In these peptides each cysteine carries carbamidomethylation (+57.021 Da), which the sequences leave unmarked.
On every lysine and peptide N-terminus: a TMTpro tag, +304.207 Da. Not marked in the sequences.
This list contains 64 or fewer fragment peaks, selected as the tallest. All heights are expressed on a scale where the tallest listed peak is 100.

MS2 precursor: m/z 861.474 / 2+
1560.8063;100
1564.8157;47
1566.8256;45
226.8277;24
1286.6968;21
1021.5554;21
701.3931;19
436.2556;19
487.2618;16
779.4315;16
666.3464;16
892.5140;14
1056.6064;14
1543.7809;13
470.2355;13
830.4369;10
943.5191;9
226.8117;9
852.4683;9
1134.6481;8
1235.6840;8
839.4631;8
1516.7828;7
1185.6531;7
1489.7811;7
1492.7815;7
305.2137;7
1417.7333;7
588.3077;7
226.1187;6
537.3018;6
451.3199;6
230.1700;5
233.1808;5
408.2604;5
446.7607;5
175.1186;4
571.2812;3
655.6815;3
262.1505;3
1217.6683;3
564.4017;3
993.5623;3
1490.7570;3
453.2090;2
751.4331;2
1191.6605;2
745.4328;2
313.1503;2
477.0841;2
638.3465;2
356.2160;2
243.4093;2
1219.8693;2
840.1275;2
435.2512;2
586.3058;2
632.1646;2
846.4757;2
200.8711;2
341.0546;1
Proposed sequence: MTELLELTPQSR (prob. 0.99)
Modifications: only the fixed ones; Chemical formula: C68[13C]7H129N17[15N]2O24S; Theoretical neutral mass: 1720.9354 Da; Matched intensity: 46%; Backbone bonds with an ion: 10 of 11; Neutral mass: 1720.933 Da; Stretches of unproven order: P9-Q10
Ions assigned:
| m/z | ion |
|---|---|
| 175.1186 | y1 |
| 226.1187 | int(PQ) |
| 262.1505 | y2 |
| 305.2137 | tag ion |
| 313.1503 | int(PQS) |
| 356.2160 | int(ELL) |
| 408.2604 | a1 |
| 436.2556 | b1 |
| 470.2355 | y4-NH3 |
| 487.2618 | y4 |
| 537.3018 | b2 |
| 571.2812 | y5-NH3 |
| 588.3077 | y5 |
| 638.3465 | a3 |
| 666.3464 | b3 |
| 701.3931 | y6 |
| 751.4331 | a4 |
| 779.4315 | b4 |
| 830.4369 | y7 |
| 852.4683 | precursor-H2O++ |
| 892.5140 | b5 |
| 943.5191 | y8 |
| 993.5623 | a6 |
| 1021.5554 | b6 |
| 1056.6064 | y9 |
| 1134.6481 | b7 |
| 1185.6531 | y10 |
| 1217.6683 | b8-H2O |
| 1235.6840 | b8 |
| 1286.6968 | y11 |

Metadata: The digest was prepared with trypsin. The instrument was Orbitrap Fusion Lumos.